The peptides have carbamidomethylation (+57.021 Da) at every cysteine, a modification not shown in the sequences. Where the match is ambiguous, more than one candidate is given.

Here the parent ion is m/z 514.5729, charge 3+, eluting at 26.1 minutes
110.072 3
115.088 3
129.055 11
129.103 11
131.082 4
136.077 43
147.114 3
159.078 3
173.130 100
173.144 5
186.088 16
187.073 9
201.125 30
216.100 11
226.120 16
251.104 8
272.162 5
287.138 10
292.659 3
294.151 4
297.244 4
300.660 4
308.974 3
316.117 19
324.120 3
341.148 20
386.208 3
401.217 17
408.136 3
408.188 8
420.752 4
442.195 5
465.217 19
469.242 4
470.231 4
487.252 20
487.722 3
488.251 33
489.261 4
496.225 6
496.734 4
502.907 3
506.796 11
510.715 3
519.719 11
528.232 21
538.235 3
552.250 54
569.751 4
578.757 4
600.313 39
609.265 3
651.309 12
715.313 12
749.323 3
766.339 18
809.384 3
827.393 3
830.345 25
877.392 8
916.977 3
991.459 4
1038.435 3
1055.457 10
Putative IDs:
#1 SIANTPQDYSGNM[Oxidation]K [almost certain]
Mods: oxidation on M13 | Formula: C63H100N18O25S | Mass error: +9.1 ppm | Matched intensity: 74% | Source protein: Phosphatidylinositol-3-phosphate phosphatase MTMR7 (MTMR7, Q9Y216) | Location: 574-587 | Species: Homo sapiens | Measured neutral mass: 1540.697 Da | Stretches of unproven order: S1-I2, P6-Q7, G11-N12
Ions assigned: y1 147.11, y2 294.15, y4 465.22, y5 552.25, y6 715.31, y7 830.35, y9 1055.46, y9^2 528.23, y10^2 578.76, b2 201.13, b3 272.16, b4 386.21, b5 487.25, b8 827.39, y1-H2O 129.10, y4-CH4SO 401.22, y5-CH4SO 488.25, y7-CH4SO 766.34, y9-CH4SO 991.46, y9-NH3 1038.44, y9-NH3^2 519.72, y10-H2O^2 569.75, b5-H2O 469.24, b5-NH3 470.23, b8-H2O 809.38, a2 173.13, int AN 186.09, int NT 216.10, int PQ 226.12, int YS 251.10, int ANT 287.14, int PQD 341.15, int TPQD 442.20, immonium Y 136.08

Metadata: Species of origin: Homo sapiens. Fragmented using HCD.